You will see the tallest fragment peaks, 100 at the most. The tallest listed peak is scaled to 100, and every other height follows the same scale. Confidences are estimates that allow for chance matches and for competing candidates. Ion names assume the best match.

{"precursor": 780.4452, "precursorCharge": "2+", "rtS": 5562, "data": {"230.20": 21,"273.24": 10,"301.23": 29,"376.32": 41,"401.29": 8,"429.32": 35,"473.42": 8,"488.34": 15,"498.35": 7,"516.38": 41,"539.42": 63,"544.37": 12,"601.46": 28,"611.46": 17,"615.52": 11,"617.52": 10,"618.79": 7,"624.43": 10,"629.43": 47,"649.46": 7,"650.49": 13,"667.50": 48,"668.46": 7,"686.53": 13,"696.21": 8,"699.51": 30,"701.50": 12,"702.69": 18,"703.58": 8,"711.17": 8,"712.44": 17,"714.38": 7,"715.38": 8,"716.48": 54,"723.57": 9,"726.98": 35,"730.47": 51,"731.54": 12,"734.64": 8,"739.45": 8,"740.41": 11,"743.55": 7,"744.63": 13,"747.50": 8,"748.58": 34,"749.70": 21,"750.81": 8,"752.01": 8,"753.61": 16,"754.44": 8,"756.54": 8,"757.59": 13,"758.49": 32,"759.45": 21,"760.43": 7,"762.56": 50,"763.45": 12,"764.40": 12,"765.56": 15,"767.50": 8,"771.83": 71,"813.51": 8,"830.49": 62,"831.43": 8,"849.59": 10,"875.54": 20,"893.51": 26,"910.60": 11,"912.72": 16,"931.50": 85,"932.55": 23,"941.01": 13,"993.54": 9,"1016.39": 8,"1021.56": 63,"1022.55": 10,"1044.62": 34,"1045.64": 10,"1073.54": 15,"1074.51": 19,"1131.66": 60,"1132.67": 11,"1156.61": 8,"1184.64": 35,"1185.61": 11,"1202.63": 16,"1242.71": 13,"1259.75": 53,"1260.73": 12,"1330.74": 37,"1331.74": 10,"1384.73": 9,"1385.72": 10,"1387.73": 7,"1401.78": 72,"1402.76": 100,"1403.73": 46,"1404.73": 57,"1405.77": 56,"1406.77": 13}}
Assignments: 273.24 -> a1; 301.23 -> b1; 376.32 -> y1; 401.29 -> a2; 429.32 -> b2; 488.34 -> a3; 498.35 -> b3-H2O; 516.38 -> b3; 539.42 -> y2; 601.46 -> a4; 611.46 -> b4-H2O; 629.43 -> b4; 649.46 -> y3-H2O; 667.50 -> y3; 668.46 -> y3 iso1; 712.44 -> b5-H2O; 730.47 -> b5; 731.54 -> b5 iso1; 771.83 -> parent-H2O++; 813.51 -> y4-NH3; 830.49 -> y4; 831.43 -> y4 iso1; 875.54 -> b6-H2O; 893.51 -> b6; 931.50 -> y5; 932.55 -> y5 iso1; 1021.56 -> b7; 1022.55 -> b7 iso1; 1044.62 -> y6; 1045.64 -> y6 iso1; 1131.66 -> y7; 1132.67 -> y7 iso1; 1156.61 -> a8; 1184.64 -> b8; 1185.61 -> b8 iso1; 1242.71 -> y8-NH3; 1259.75 -> y8; 1260.73 -> y8 iso1
Assignment: (tmt)-AQSLTYQYK(tmt), 0.99
Precursor error: -0.2 ppm | Matched intensity: 49% | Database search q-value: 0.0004 | From protein: Elongator complex protein 6 (Elp6, Q8BK75) | Protein positions: 240-248 | Taxon: Mus musculus | Residues whose order the peaks leave open: none

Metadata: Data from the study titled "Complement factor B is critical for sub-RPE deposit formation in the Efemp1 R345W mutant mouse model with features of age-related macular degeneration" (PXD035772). Biological source: Mus musculus. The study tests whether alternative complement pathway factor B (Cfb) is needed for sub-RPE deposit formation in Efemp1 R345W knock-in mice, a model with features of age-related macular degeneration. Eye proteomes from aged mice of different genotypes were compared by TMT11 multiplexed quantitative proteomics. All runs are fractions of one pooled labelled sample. Digestion: trypsin. The instrument in this experiment was Orbitrap Fusion Lumos; ions were fragmented by CID. MS2 resolution: low (0.5 m/z tolerance).